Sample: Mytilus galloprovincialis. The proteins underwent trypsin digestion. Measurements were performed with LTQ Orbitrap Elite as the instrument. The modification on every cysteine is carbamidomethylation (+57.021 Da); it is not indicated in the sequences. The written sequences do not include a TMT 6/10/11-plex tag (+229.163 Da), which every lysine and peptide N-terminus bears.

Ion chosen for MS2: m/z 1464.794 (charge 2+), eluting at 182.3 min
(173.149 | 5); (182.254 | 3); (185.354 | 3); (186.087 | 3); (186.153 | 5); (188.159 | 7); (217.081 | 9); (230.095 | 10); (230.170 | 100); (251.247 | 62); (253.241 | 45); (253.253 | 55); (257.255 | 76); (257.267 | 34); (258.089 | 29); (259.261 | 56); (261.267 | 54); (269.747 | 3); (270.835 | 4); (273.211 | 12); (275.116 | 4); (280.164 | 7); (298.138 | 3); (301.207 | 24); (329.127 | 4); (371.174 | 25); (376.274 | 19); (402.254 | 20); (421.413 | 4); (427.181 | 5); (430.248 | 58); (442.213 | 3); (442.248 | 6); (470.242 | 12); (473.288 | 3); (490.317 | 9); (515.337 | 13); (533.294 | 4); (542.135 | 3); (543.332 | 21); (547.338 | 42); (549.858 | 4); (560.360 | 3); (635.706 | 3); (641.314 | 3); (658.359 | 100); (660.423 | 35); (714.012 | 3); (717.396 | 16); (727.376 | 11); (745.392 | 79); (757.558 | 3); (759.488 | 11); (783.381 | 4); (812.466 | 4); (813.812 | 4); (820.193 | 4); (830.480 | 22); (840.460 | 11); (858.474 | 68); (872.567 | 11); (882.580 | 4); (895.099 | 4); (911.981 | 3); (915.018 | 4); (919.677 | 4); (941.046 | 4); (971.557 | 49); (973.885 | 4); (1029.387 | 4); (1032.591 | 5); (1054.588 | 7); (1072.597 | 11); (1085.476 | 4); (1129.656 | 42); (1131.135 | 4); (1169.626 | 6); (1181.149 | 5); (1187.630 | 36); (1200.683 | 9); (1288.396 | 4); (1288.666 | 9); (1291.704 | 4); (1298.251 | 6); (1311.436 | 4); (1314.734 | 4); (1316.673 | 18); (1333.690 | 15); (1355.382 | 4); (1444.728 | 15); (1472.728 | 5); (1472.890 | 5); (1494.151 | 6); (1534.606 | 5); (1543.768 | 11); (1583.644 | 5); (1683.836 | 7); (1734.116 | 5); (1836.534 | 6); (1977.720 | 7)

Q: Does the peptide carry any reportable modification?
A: Nope.

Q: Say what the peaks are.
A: 186.09 [int AN] | 217.08 [int TD] | 230.10 [int PC-CO] | 230.17 [cleaved tag] | 258.09 [int PC] | 273.21 [a1] | 301.21 [b1] | 329.13 [int APC] | 371.17 [int PCL] | 376.27 [y1] | 402.25 [a2] | 430.25 [b2] | 442.21 [int APCL] | 470.24 [int PCLV] | 473.29 [y2-NH3] | 490.32 [y2] | 515.34 [a3] | 543.33 [b3] | 547.34 [y3] | 658.36 [b4] | 660.42 [y4] | 717.40 [a5] | 727.38 [b5-H2O] | 745.39 [b5] | 759.49 [y5] | 830.48 [a6] | 840.46 [b6-H2O] | 858.47 [b6] | 872.57 [y6] | 971.56 [b7] | 1054.59 [b8-H2O] | 1072.60 [b8] | 1129.66 [y8] | 1169.63 [b9-H2O] | 1187.63 [b9] | 1200.68 [y9] | 1314.73 [y10] | 1316.67 [b10] | 1444.73 [b11]

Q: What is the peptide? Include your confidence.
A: AELDSLLTDEQVANAPCLVLGNK (99%)

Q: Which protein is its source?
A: small monomeric GTPase (MGAL_10B067211, A0A8B6CI86), residues 131 to 153 (not unique: other genes encoding it, 1).

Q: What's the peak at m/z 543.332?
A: The peak at m/z 543.332 is assigned to b3, which represents the first 3 residues (AEL), charge 1+.